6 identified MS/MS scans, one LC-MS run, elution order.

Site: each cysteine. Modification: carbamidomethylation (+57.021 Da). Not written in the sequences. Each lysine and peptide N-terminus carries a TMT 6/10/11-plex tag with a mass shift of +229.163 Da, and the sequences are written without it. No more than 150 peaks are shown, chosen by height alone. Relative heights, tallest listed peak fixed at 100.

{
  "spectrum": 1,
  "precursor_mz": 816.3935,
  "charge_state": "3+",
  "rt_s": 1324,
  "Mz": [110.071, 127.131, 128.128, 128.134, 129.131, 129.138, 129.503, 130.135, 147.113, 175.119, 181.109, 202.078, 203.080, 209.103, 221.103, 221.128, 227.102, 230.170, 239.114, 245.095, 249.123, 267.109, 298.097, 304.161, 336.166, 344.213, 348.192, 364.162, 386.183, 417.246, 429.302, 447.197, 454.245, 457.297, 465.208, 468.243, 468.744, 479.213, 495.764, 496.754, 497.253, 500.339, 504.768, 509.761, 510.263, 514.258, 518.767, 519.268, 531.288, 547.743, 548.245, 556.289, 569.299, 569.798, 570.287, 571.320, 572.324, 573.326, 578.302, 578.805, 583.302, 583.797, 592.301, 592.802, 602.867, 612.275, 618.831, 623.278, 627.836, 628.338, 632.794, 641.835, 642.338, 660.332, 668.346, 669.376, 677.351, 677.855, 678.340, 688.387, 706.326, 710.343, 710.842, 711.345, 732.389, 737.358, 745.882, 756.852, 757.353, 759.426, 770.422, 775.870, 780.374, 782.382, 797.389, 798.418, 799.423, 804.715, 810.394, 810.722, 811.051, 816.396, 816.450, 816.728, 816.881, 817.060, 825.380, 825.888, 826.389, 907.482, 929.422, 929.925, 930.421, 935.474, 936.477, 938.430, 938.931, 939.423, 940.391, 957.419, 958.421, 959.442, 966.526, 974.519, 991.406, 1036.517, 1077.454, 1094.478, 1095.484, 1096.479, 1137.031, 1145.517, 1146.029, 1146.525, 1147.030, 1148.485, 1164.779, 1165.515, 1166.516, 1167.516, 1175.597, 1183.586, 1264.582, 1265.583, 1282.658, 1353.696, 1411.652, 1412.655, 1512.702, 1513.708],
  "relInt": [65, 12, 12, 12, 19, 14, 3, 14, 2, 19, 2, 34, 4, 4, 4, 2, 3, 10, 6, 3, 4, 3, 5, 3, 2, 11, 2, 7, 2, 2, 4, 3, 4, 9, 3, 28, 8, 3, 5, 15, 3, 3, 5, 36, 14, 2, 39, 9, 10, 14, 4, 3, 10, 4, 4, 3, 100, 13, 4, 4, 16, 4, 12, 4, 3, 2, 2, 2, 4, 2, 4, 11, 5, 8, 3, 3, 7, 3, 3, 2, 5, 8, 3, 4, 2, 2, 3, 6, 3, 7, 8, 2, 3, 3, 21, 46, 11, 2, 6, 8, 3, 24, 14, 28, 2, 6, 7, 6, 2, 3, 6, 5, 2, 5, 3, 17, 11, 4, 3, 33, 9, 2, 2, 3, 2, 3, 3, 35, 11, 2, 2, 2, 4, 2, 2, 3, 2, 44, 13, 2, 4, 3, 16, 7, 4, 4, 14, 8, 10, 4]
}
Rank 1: NIDPEHTFVAHCHENLER [very high, 99%]
Peak annotations: b3 572.324 | immonium H 110.071 | b5 798.418 | y9 1165.515 | b7^2 518.767 | b7-H2O^2 509.761 | y8 1094.478 | y7 957.419 | prec^3 M+1 816.728 | b6^2 468.243 | prec^3 816.396 | y6 797.389 | y1 175.119 | tag reporter 129.131 | y15^2 938.430 | y10 1264.582 | y11 1411.652 | b7-H2O^2 M+1 510.263 | y8^2 547.743 | tag reporter 130.135 | tag reporter 129.138 | b3 M+1 573.326 | y9 M+1 1166.516 | tag reporter 127.131 | b8^2 592.301 | tag reporter 128.134 | tag reporter 128.128 | b1 344.213 | b9^2 641.835 | b5 M+1 799.423 | y15^2 M+1 938.931 | y8 M+1 1095.484 | y4 531.288 | y12 1512.702 | whole tag 230.170 | y7 M+1 958.421 | b7^2 M+1 519.268 | b2 457.297 | a5 770.422 | prec-H2O^3 M+1 810.722 | y5 660.332 | y11 M+1 1412.655 | b6^2 M+1 468.744 | y10 M+1 1265.583 | b10^2 677.351 | internal-PEH 364.162 | y13^2 825.380 | internal-HT 239.114 | prec-H2O^3 810.394 | y13^2 M+1 825.888 | y15-H2O^2 929.422 | prec^3 M+2 817.060 | y12^2 756.852 | y11^2 706.326 | internal-HC 298.097 | y15-H2O^2 M+1 929.925 | b6 935.474 | b9^2 M+1 642.338 | b10 1353.696 | y12 M+1 1513.708 | y10^2 632.794 | b8^2 M+1 592.802 | internal-PEHTFV 711.345 | internal-TF 249.123 | y8^2 M+1 548.245 | b9 1282.658 | a2 429.302 | internal-AH 209.103 | internal-HT-H2O 221.103 | internal-PEHT 465.208 | b4 669.376 | y7-NH3 940.391 | a6 907.482 | b11^2 745.882 | internal-EH 267.109 | b8 1183.586 | y9-NH3 1148.485 | prec-H2O^3 M+2 811.051 | b10^2 M+1 677.855 | y7^2 479.213 | y2 304.161 | b6 M+1 936.477 | b10-H2O^2 668.346 | y12^2 M+1 757.353 | y8-NH3 1077.454 | internal-PE 227.102 | b7 1036.517 | y13^2 M+2 826.389 | internal-TF-CO 221.128 | y4-NH3 514.258 | internal-PEHTF 612.275 | y8 M+2 1096.479 | y15-H2O^2 M+2 930.421 | y9 M+2 1167.516 | y3 417.246 | internal-AH-CO 181.109 | internal-TFV 348.192 | b17^2 1137.031 | internal-HTF 386.183

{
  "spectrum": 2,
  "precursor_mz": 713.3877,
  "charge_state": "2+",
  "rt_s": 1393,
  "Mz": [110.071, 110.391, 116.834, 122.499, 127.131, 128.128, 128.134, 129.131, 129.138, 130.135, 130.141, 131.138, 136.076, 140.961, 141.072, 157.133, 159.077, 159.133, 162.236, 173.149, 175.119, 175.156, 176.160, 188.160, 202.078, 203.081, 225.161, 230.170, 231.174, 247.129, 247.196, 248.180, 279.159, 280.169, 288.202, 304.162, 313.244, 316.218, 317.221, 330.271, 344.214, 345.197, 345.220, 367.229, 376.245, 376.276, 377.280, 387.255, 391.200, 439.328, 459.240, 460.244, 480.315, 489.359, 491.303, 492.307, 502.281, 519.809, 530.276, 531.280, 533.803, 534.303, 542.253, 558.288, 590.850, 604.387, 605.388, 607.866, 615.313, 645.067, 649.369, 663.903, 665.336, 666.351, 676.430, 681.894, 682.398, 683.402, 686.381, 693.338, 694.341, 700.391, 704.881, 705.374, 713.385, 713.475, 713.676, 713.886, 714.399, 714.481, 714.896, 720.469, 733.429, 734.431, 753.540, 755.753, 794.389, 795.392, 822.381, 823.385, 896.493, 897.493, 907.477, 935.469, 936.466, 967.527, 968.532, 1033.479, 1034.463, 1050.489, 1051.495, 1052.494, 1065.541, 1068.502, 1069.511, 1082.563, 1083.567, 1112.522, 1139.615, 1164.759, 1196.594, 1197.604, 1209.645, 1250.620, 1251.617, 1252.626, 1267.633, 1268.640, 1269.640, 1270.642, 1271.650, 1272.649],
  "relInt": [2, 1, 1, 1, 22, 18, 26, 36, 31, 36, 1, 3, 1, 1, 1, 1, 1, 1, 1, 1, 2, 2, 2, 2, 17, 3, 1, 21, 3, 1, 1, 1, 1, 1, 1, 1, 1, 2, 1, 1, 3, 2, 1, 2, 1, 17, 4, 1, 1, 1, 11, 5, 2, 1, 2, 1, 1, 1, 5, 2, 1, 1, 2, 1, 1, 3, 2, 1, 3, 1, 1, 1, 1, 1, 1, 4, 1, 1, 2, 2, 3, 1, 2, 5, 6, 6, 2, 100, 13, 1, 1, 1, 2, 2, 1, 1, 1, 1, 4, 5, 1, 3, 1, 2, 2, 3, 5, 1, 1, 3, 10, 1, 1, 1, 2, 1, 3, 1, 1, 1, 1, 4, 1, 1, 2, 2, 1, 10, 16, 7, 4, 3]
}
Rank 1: NDAYELDK [very high, 99%]
Peak annotations: tag reporter 130.135 | tag reporter 129.131 | tag reporter 129.138 | tag reporter 128.134 | tag reporter 127.131 | whole tag 230.170 | tag reporter 128.128 | y1 376.276 | b2 459.240 | prec^2 713.385 | b3 530.276 | b2 M+1 460.244 | y1 M+1 377.280 | b5 822.381 | b7 1050.489 | b1 344.214 | y6 967.527 | y3 604.387 | whole tag M+1 231.174 | tag reporter 131.138 | b4 693.338 | y2 491.303 | prec-NH3^2 704.881 | y4 733.429 | y3 M+1 605.388 | y4 M+1 734.431 | b6 M+1 936.466 | a1 316.218 | b6 935.469 | b3 M+1 531.280 | y5 896.493 | immonium Y 136.076 | y2 M+1 492.307 | y7 1082.563 | a5 794.389 | a5 M+1 795.392 | tag reporter 130.141 | a3 502.281 | y7-NH3 1065.541 | b7-NH3 1033.479 | a1 M+1 317.221 | b1 M+1 345.220 | a6 907.477

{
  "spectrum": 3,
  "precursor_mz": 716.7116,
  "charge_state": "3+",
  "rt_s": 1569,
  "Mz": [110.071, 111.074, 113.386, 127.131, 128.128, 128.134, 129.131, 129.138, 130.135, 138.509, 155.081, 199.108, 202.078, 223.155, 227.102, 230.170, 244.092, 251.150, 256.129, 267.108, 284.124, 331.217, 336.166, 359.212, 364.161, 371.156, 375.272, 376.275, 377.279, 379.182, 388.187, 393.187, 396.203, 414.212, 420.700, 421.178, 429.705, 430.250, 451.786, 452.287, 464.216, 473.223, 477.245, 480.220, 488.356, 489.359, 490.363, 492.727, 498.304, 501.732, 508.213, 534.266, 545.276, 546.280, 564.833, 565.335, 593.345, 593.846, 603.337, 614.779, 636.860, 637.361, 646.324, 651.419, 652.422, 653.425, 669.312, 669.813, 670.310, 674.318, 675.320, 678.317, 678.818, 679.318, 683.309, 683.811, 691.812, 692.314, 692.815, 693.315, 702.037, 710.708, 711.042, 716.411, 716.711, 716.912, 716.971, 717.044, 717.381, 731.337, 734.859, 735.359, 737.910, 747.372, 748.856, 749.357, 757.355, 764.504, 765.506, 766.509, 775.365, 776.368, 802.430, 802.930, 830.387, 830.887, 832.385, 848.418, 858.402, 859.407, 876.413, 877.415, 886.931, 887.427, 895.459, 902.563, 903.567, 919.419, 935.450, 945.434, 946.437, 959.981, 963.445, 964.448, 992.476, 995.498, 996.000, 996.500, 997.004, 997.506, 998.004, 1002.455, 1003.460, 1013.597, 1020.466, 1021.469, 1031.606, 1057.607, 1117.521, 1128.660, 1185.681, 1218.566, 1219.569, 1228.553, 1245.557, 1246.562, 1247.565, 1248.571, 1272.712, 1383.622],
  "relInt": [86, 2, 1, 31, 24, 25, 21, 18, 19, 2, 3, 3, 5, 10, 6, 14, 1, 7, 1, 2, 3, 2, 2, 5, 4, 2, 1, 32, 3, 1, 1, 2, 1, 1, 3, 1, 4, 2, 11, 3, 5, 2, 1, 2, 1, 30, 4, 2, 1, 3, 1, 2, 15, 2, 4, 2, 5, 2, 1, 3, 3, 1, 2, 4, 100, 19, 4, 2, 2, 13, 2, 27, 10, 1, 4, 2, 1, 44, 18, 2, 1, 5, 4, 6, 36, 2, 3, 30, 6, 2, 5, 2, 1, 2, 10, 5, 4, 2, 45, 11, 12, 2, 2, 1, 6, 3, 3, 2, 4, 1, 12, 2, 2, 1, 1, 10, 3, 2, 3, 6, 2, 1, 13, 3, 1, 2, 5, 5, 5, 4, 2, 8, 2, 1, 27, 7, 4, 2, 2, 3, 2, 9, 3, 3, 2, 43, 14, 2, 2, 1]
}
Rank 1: EADETTSGPEHIYLK [very high, 99%]
Peak annotations: y3 652.422 | immonium H 110.071 | y4 765.506 | b11^2 692.314 | b10 1246.562 | prec^3 716.711 | y1 376.275 | tag reporter 127.131 | prec^3 M+1 717.044 | y2 489.359 | b8 1020.466 | tag reporter 128.134 | tag reporter 128.128 | tag reporter 129.131 | y3 M+1 653.425 | tag reporter 130.135 | tag reporter 129.138 | b11^2 M+1 692.815 | b3 545.276 | b10 M+1 1247.565 | whole tag 230.170 | b7 963.445 | b4 674.318 | b6 876.413 | b5 775.365 | y4 M+1 766.509 | y5^2 451.786 | y5 902.563 | b12^2 748.856 | internal-HI-CO 223.155 | a10 1218.566 | b8-H2O 1002.455 | b8 M+1 1021.469 | internal-HI 251.150 | b7-H2O 945.434 | b13^2 830.387 | prec^3 M+2 717.381 | internal-PE 227.102 | prec-H2O^3 710.708 | b1 359.212 | y8^2 593.345 | b12^2 M+1 749.357 | b6-H2O 858.402 | internal-PEH 364.161 | b11-H2O^2 683.309 | prec-H2O^3 M+1 711.042 | y7^2 564.833 | b5-H2O 757.355 | y2 M+1 490.363 | y6 1031.606 | y5^2 M+1 452.287 | b13^2 M+1 830.887 | b7 M+1 964.448 | a10 M+1 1219.569 | y1 M+1 377.279 | a7 935.450 | internal-PE-CO 199.108 | internal-GP 155.081 | y5 M+1 903.567 | internal-GPE 284.124 | b10-H2O 1228.553 | y9^2 636.860 | y7 1128.660 | a6 848.418 | b4 M+1 675.320 | immonium H M+1 111.074 | b2 430.250 | b6 M+1 877.415 | internal-EH 267.108 | y8 1185.681 | b5 M+1 776.368 | y12^2 802.430 | b3 M+1 546.280 | y8^2 M+1 593.846 | b11-H2O^2 M+1 683.811 | b8-H2O M+1 1003.460 | b14^2 886.931 | a4 646.324 | y7^2 M+1 565.335 | b9 1117.521 | y9 1272.712 | a5 747.372 | internal-SGPE 371.156 | b11^2 M+2 693.315 | a1 331.217 | b10 M+2 1248.571 | b7-H2O M+1 946.437 | y6-H2O 1013.597 | y11^2 737.910 | a8 992.476 | y14^2 895.459 | b11 1383.622 | b14^2 M+1 887.427 | b6-H2O M+1 859.407 | y9^2 M+1 637.361 | internal-HIY 414.212 | internal-PEHI 477.245 | y12^2 M+1 802.930

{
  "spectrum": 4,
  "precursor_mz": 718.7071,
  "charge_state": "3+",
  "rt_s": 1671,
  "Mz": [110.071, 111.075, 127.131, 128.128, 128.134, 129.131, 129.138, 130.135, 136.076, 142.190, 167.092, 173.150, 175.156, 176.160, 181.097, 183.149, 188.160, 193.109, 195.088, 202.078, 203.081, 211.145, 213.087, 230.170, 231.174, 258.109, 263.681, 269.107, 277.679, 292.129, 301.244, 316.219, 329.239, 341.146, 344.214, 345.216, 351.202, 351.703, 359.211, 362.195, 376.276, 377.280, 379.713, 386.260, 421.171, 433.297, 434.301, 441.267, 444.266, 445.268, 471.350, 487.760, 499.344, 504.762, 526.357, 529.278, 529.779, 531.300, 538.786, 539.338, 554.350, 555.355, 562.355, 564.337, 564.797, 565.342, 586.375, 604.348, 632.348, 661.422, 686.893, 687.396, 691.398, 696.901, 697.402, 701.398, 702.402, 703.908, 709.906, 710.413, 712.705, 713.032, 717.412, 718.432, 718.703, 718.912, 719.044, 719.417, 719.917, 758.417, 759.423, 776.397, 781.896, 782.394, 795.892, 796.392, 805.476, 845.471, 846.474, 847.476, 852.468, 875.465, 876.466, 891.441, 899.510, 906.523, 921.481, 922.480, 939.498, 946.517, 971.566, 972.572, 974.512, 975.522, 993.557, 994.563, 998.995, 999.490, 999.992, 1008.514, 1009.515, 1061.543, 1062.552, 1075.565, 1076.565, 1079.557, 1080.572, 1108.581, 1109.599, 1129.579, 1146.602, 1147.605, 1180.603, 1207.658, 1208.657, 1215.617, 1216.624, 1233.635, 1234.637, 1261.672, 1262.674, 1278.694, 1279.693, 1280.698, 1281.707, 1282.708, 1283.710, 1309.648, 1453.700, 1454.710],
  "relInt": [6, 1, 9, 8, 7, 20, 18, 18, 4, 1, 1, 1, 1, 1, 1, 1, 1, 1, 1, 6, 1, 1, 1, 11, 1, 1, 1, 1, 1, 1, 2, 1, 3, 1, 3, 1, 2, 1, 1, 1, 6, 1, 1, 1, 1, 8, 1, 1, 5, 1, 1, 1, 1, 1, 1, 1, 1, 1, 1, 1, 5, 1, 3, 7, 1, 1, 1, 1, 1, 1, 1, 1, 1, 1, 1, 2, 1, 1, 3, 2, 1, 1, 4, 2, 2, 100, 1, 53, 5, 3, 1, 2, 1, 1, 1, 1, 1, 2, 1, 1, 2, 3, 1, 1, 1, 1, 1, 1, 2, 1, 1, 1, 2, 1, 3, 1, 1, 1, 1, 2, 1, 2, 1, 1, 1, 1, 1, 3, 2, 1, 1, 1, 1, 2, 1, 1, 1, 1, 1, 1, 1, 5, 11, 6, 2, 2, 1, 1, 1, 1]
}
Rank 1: NPIYQETASYGHMGK [very high, 99%]
Peak annotations: tag reporter 129.131 | tag reporter 129.138 | tag reporter 130.135 | whole tag 230.170 | tag reporter 127.131 | tag reporter 128.128 | y2 433.297 | tag reporter 128.134 | y3 564.337 | immonium H 110.071 | y1 376.276 | b3 554.350 | immonium Y 136.076 | b1 344.214 | y5 758.417 | b5 845.471 | y4^2 351.202 | y4 701.398 | b6 974.512 | prec^3 718.703 | y7 1008.514 | y8-H2O 1061.543 | y3 M+1 565.342 | y8 1079.557 | prec^3 M+1 719.044 | y5^2 379.713 | y2 M+1 434.301 | y6 921.481 | b5 M+2 847.476 | b3 M+1 555.355 | b5 M+1 846.474 | y1 M+1 377.280 | b7 1075.565 | y7 M+1 1009.515 | a3 526.357 | b6 M+1 975.522 | b9-H2O 1215.617 | y5 M+1 759.423 | b9 1233.635 | y8-H2O M+1 1062.552 | b9 M+1 1234.637 | y4 M+1 702.402 | y4^2 M+1 351.703 | b8 1146.602 | whole tag M+1 231.174 | y6 M+1 922.480 | y7^2 504.762 | b2 441.267 | y9 1180.603 | b8 M+1 1147.605 | b12^2 795.892 | prec-H2O^3 712.705 | b7 M+1 1076.565 | y10 1309.648 | a1 316.219 | immonium H M+1 111.075 | b9-H2O M+1 1216.624 | b12^2 M+1 796.392 | internal-YQE 421.171 | a6 946.517 | b1 M+1 345.216 | b8-NH3 1129.579

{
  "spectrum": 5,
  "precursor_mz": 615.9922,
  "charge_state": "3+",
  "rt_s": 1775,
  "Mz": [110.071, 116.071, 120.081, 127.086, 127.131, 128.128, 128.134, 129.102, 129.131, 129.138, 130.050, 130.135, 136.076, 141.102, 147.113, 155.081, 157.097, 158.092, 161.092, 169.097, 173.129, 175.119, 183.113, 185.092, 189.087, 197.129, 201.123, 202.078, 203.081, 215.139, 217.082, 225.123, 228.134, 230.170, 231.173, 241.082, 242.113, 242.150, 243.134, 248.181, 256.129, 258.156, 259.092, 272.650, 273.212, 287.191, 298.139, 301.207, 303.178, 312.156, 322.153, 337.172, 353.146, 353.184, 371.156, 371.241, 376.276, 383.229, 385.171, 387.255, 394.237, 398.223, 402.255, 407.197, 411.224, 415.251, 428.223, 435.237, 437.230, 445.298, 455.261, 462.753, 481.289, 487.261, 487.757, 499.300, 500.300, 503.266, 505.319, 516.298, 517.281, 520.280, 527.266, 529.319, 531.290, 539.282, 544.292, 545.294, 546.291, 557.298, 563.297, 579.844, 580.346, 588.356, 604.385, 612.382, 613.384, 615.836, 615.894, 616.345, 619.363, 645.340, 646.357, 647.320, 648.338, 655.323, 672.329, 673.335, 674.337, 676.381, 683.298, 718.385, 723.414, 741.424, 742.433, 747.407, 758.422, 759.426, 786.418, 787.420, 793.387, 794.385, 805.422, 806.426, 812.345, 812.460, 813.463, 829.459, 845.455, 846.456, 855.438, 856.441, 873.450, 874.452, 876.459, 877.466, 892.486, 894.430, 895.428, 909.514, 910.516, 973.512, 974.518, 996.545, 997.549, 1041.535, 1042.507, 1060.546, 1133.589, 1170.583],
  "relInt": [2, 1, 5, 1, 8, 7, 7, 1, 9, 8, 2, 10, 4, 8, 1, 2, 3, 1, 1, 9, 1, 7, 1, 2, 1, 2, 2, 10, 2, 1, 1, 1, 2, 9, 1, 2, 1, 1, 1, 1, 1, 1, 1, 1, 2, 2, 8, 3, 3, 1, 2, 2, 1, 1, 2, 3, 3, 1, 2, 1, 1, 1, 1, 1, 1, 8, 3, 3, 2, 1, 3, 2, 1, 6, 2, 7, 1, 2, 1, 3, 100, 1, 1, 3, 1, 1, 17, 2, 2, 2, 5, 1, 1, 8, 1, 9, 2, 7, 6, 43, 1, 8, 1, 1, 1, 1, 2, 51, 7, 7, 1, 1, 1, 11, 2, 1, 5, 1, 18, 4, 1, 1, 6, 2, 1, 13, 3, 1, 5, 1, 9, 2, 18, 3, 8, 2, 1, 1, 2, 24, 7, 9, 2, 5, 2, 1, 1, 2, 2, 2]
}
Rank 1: GQEELSPAEIQLM[+15.9949]R [very high, 99%]
Peak annotations: b4 673.335 | y8-CH4SO 909.514 | b5 786.418 | b6 873.450 | b3 544.292 | y7-CH4SO 812.460 | y6-CH4SO 741.424 | tag reporter 130.135 | b6-H2O 855.438 | tag reporter 129.131 | y8 973.512 | y5-CH4SO 612.382 | whole tag 230.170 | tag reporter 127.131 | tag reporter 129.138 | internal-PAE 298.139 | a4 645.340 | b2 415.251 | y7 876.459 | b4 M+1 674.337 | tag reporter 128.128 | y4-CH4SO 499.300 | tag reporter 128.134 | y8-CH4SO M+1 910.516 | y1 175.119 | y5 676.381 | y6 805.422 | y8^2 487.261 | y9-CH4SO 996.545 | y4 563.297 | a6 845.455 | a5 758.422 | b5 M+1 787.420 | y8-CH4SO^2 455.261 | b6 M+1 874.452 | y3 435.237 | y7-CH4SO M+1 813.463 | a3 516.298 | y3-CH4SO 371.241 | b3 M+1 545.294 | y7 M+1 877.466 | b6-H2O M+1 856.441 | y9 1060.546 | y6-CH4SO M+1 742.433 | b1 287.191 | internal-SPAE 385.171 | y6 M+1 806.426 | y8 M+1 974.518 | y9-CH4SO M+1 997.549 | b9 1170.583 | y2 322.153 | y5-CH4SO M+1 613.384 | internal-PAEI 411.224 | internal-SPA 256.129 | a6 M+1 846.456 | y2-CH4SO 258.156 | b2-NH3 398.223 | b8 1041.535 | a2 387.255 | whole tag M+1 231.173 | internal-PAEIQ 539.282 | y1-NH3 158.092 | a5 M+1 759.426 | b3-NH3 527.266 | y4-CH4SO M+1 500.300 | b4-H2O 655.323

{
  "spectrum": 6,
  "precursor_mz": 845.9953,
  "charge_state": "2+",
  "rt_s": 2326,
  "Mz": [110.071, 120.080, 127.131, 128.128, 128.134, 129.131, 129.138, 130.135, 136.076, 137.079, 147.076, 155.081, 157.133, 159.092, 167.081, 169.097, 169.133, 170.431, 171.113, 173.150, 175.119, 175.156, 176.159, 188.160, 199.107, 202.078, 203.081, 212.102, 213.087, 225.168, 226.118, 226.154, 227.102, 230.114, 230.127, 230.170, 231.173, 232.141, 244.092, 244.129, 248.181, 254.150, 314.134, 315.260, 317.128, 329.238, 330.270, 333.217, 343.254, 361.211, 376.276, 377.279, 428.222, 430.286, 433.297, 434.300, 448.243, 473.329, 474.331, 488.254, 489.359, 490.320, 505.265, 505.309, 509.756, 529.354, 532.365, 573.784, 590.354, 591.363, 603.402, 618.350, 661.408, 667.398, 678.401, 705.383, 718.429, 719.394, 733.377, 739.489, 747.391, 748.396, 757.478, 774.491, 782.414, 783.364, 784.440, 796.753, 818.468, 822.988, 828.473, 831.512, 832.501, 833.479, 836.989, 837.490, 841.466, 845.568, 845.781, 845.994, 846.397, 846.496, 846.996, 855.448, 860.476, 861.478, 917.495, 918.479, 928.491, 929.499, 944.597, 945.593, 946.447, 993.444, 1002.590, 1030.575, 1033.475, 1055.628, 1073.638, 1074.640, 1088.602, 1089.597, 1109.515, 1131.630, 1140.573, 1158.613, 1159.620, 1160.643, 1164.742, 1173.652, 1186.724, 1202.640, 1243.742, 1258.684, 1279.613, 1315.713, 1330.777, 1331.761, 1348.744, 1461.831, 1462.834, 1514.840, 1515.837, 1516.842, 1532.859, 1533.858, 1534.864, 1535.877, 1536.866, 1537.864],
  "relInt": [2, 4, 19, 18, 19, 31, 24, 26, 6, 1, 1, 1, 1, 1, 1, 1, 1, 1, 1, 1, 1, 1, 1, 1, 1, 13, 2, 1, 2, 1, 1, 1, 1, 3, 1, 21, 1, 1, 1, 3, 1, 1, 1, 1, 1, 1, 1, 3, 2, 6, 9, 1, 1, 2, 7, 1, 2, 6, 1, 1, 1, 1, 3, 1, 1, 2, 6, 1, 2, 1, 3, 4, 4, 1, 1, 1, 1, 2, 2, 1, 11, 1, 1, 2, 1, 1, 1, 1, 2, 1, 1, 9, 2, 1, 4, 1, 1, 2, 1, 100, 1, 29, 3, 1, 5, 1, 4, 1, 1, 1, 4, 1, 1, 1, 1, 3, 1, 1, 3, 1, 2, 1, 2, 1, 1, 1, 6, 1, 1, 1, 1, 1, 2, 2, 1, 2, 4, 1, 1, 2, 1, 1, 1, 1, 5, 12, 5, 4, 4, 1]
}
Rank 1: MSGLEIGLEVGK [high, 90%]; or MSGLELGLEVGK [very low, 10%]
The sequence fits with Ile and with Leu.
Peak annotations (best match): prec^2 845.994 | tag reporter 129.131 | prec^2 M+1 846.496 | tag reporter 130.135 | tag reporter 129.138 | whole tag 230.170 | tag reporter 127.131 | tag reporter 128.134 | tag reporter 128.128 | b5 747.391 | y6 831.512 | y1 376.276 | y2 433.297 | b9 1159.620 | y3 532.365 | b1 361.211 | b6 860.476 | prec-H2O^2 836.989 | y7 944.597 | b7 917.495 | y11 1330.777 | y4 661.408 | b4 618.350 | y8 1073.638 | b8 1030.575 | a1 333.217 | prec^2 M+2 846.996 | b3 505.265 | a4 590.354 | y5 774.491 | a5 719.394 | b10 1258.684 | b2 448.243 | b11 1315.713 | y10 1243.742 | prec-H2O^2 M+1 837.490 | b5 M+1 748.396 | a8 1002.590 | y1 M+1 377.279 | a9 1131.630 | y7 M+1 945.593 | whole tag M+1 231.173 | b6 M+1 861.478 | internal-GL 171.113 | y9 1186.724 | y8-H2O 1055.628 | y8 M+1 1074.640 | y2 M+1 434.300 | a4 M+1 591.363

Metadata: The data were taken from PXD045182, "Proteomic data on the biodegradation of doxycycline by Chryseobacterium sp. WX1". Taxon: Chryseobacterium sp. P567. Experimental condition: strain: WX1; material: cells; time: 24 h; medium: doxycycline degradation medium. enzyme=trypsin. Peptides were fragmented with HCD and the spectra were recorded on Orbitrap Exploris 480.